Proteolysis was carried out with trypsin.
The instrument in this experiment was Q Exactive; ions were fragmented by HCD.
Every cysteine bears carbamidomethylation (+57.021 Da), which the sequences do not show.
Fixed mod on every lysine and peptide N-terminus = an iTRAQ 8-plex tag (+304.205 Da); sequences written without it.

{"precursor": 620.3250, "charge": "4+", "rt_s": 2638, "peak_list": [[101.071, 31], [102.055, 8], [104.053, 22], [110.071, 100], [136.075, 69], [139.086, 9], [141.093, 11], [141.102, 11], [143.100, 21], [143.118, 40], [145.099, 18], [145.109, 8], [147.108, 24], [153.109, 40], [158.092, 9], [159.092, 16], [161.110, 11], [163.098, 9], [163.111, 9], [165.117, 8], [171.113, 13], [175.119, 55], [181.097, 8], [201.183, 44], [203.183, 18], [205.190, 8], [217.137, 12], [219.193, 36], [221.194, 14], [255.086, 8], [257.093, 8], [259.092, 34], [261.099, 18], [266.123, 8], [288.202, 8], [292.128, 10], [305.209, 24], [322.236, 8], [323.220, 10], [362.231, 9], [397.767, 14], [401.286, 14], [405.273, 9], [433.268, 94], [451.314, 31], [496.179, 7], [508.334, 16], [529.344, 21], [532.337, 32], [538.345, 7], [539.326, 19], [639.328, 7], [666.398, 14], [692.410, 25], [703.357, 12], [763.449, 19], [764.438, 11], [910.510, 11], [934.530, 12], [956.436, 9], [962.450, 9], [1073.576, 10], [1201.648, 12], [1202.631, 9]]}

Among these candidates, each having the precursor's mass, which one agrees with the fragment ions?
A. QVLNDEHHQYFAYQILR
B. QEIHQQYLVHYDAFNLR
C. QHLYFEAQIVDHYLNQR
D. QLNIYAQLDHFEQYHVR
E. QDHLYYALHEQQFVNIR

QVLNDEHHQYFAYQILR, listed as A. b and y ions matched: 13 for A, 3 for B, 2 for C, 2 for D and 3 for E.

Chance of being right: 0.99
Fragment assignments: 175.119 y1; 288.202 y2; 401.286 y3; 529.344 y4; 692.410 y5; 763.449 y6; 910.510 y7; 1073.576 y8; 1201.648 y9; 433.268 b1; 532.337 b2; 639.328 b8^2; 703.357 b9^2; 158.092 y1-NH3; 405.273 a1; 266.123 int HQ; 292.128 int QY; 496.179 int NDEH; 101.071 immonium Q; 102.055 immonium E; 110.071 immonium H; 136.075 immonium Y